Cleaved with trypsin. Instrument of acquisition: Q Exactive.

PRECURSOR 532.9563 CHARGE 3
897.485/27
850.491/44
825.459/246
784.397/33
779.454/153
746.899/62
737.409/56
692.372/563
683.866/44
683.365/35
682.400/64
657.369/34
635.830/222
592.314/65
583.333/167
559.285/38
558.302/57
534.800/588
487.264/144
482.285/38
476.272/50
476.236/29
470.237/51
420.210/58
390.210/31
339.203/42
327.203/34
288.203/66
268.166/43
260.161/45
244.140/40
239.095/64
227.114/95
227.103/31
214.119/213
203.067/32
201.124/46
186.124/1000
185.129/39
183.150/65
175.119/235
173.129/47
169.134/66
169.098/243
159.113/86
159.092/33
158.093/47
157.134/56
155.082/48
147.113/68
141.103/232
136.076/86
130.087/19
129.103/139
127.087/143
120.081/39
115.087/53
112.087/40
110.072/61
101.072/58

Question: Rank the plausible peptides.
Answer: NVLSDSRPAVAPGSAR [high, 99%]

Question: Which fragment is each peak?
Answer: 112.087: R-NH3 immonium; 127.087: internal-PG-CO; 141.103: internal-PA-CO; 155.082: internal-PG; 158.093: y1-NH3; 169.098: internal-PA; 173.129: internal-LS-CO; 175.119: y1; 186.124: a2; 201.124: internal-LS; 203.067: internal-SD; 214.119: b2; 244.140: internal-SR; 268.166: internal-PAV; 327.203: b3; 339.203: internal-PAVA; 390.210: y4; 470.237: y5-NH3; 487.264: y5; 534.800: y11++; 558.302: y6; 592.314: y12++; 635.830: y13++; 657.369: y7; 683.365: y14-H2O++; 683.866: y14-NH3++; 692.372: y14++; 825.459: y9

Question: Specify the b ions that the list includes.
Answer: b2 and b3.

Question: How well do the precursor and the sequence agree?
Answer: m/z (calc) = 532.9533; error = +5.7 ppm.